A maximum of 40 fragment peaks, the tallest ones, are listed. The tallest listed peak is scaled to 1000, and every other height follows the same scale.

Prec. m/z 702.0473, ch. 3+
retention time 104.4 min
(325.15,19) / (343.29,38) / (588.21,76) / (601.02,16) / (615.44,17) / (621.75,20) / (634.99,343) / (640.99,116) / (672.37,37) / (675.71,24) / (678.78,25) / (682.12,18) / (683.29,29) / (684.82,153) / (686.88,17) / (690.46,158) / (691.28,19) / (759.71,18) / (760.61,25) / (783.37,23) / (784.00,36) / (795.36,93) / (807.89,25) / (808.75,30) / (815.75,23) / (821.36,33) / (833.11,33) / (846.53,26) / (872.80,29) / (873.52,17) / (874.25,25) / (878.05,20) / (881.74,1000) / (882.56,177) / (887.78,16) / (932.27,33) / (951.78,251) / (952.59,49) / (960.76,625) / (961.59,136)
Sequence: ALGTPMFADAIKEAVAWGKK
Probability: 90%
Alternative assignments: -
Mods: none
Calculated mass: 2103.1187 Da
Precursor error: +0.7 ppm
Bond coverage: 4 of 19
Order not shown by the fragments: A1-L2, M6-K20
Matched peaks: [(833.11, "y15^2+"), (881.74, "y16^2+"), (932.27, "y17^2+"), (960.76, "y18^2+"), (640.99, "y18^3+"), (343.29, "b4"), (684.82, "y13-H2O^2+"), (951.78, "y18-H2O^2+"), (878.05, "b17-H2O^2+"), (690.46, "a7")]

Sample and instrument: Digestion of the proteins employed trypsin. Measured on LTQ Orbitrap (CID). Fragment m/z values are accurate only to about 0.5.